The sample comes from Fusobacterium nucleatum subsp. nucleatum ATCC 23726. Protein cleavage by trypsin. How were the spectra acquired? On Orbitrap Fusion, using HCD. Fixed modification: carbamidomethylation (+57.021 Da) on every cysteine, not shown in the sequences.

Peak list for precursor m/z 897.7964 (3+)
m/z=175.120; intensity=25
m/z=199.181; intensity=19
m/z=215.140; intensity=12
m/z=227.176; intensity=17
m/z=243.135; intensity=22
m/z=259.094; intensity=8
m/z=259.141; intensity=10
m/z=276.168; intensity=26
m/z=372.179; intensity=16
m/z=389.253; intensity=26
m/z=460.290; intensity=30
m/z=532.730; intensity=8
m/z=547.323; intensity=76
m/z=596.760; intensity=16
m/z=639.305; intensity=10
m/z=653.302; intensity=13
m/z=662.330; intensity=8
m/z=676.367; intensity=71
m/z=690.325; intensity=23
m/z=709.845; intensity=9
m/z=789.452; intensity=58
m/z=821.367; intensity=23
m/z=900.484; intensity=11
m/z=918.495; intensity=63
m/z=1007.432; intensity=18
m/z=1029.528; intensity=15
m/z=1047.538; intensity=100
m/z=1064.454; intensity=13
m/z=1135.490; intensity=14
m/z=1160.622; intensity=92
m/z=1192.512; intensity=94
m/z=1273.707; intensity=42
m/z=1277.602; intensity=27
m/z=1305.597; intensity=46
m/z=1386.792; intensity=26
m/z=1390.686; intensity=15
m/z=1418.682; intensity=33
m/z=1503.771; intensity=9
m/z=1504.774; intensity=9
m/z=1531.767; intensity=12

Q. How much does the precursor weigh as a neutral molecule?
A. 2690.367 Da = 3 × (m/z − 1.00728).

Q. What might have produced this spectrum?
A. DRDGFVMGEGAGILILEELESALTR
Conf.: 99%

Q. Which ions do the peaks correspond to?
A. y(9) = 1047.538; b(12) = 1192.512; y(10) = 1160.622; y(5) = 547.323; y(6) = 676.367; y(8) = 918.495; y(7) = 789.452; b(13) = 1305.597; y(11) = 1273.707; b(14) = 1418.682; y(4) = 460.290; a(13) = 1277.602; y(2) = 276.168; y(3) = 389.253; y(12) = 1386.792; y(1) = 175.120; b(7) = 821.367; b(6) = 690.325; internal LE = 243.135; internal IL-CO = 199.181; b(9) = 1007.432; internal IL = 227.176; b(12)^2 = 596.760; internal LEE = 372.179; y(9)-H2O = 1029.528; a(14) = 1390.686; b(11) = 1135.490; b(13)^2 = 653.302; b(10) = 1064.454; internal LT = 215.140; b(15) = 1531.767; y(8)-H2O = 900.484; y(2)-NH3 = 259.141; b(14)^2 = 709.845; a(15) iso1 = 1504.774; a(15) = 1503.771; a(6) = 662.330; b(10)^2 = 532.730; internal EE = 259.094

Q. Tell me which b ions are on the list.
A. b6, b7, b9, b10, b11, b12, b13, b14 and b15.

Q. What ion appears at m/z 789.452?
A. For m/z 789.452, the assignment is y(7): the last 7 residues (LESALTR), charge 1+.

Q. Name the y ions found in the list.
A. y1, y2, y3, y4, y5, y6, y7, y8, y9, y10, y11 and y12.